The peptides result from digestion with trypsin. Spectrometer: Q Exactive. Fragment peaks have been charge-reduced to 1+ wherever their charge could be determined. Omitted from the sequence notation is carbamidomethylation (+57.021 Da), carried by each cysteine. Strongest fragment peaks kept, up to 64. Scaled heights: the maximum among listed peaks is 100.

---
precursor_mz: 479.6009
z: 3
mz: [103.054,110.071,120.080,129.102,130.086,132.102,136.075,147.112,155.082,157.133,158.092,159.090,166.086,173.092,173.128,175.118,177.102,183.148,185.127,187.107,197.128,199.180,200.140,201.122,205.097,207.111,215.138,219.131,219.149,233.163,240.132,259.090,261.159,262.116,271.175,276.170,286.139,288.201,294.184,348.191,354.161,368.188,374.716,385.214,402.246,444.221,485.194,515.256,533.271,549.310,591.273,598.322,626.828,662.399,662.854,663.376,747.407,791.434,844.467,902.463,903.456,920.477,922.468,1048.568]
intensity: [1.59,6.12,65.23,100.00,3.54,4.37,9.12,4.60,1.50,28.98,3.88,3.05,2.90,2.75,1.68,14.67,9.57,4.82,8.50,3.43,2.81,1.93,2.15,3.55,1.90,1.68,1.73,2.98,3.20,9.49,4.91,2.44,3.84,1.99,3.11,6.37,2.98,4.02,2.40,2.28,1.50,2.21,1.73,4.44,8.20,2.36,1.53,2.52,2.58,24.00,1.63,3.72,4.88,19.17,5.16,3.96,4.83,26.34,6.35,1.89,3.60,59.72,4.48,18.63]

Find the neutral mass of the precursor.
The m/z less the proton mass (1.00728), all multiplied by 3, is 1435.781 Da.

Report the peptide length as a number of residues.
Residue count: 12.

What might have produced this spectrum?
IAGFKEELFNLR
Est. probability: 99%

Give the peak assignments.
ion	m/z
immonium F	120.080
a_2	157.133
y_1-NH3	158.092
y_1	175.118
GF-CO internal	177.102
b_2	185.127
GF internal	205.097
LF-CO internal	233.163
EE internal	259.090
LF internal	261.159
FN internal	262.116
y_2-NH3	271.175
FK internal	276.170
y_2	288.201
y_3-NH3	385.214
y_3	402.246
y_4	549.310
y_9++	598.322
y_10++	626.828
y_5	662.399
y_6	791.434
y_7-H2O	902.463
y_7-NH3	903.456
y_7	920.477
y_8	1048.568

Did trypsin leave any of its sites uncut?
After K5; 1 in total.

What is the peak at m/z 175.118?
It is y_1 at m/z 175.118: the last residue (R), charge 1+.

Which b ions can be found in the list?
b2.